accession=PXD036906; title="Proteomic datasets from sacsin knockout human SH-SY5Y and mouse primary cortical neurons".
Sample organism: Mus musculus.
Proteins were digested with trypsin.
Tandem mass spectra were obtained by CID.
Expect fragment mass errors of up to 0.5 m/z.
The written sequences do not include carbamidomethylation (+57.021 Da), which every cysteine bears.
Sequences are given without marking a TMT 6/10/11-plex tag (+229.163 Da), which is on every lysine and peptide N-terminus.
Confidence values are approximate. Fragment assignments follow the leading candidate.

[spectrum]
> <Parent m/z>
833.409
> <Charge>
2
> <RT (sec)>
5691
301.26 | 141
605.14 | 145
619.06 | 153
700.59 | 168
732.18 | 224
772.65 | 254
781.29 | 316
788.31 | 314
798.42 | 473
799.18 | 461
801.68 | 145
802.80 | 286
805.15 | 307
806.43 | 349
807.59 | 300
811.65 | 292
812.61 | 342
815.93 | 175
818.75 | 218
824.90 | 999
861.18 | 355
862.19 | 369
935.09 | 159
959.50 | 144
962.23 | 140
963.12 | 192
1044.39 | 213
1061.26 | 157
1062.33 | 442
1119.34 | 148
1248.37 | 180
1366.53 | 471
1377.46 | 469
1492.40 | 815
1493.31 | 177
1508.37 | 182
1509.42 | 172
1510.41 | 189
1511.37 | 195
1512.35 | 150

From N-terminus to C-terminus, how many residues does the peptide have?
Length: 12 residues.

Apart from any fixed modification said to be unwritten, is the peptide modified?
No modifications to list.

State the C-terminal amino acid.
R (arginine).

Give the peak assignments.
y4 at 605.14, y6 +TV at 805.15, b1 +A at 301.26, b4 +SCA at 619.06, b5 +L at 732.18, b6 +E at 861.18, b7 +T at 962.23, b8 +V at 1061.26

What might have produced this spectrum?
ASCALETVWEDR
Posterior probability: 99%

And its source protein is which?
Isoform 3 of Elongation factor 1-delta (Eef1d, P57776-3), residues 6 to 17; it is shared, with other genes numbering 1.

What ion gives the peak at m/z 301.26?
The ion observed at m/z 301.26 is b1. It represents the first residue (A), charge 1+.

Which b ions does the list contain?
b1, b4, b5, b6, b7 and b8.

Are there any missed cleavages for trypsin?
No.